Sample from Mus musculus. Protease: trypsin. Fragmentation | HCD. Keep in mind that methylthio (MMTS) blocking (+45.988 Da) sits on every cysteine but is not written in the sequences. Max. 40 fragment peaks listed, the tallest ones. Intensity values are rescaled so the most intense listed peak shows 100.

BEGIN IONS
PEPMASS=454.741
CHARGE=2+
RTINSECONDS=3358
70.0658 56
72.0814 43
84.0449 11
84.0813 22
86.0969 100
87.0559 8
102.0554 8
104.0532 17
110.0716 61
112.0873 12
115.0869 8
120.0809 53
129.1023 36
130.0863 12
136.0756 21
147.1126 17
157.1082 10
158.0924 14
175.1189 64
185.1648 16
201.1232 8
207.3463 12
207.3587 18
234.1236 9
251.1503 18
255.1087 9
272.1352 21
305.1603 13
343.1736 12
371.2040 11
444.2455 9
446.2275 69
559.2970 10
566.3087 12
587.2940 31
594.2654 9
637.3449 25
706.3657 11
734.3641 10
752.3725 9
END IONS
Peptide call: RDAPFFR 99%
Calculated monoisotopic mass: 907.4664 Da
Share of listed intensity explained: 48%
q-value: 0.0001
Protein: Periphilin-1 (Pphln1, Q8K2H1)
Location: 139-145
Species: Mus musculus
Measured neutral mass: 907.467 Da
Fragment annotation: imm P at 70.0658; imm R-NH3 at 112.0873; imm F at 120.0809; y1-H2O at 157.1082; y1-NH3 at 158.0924; y1 at 175.1189; b2-NH3 at 255.1087; b2 at 272.1352; y2-NH3 at 305.1603; b3 at 343.1736; parent-NH3 2+ at 446.2275; a5 at 559.2970; y4 at 566.3087; b5 at 587.2940; y5 at 637.3449; a6 at 706.3657; b6 at 734.3641; y6 at 752.3725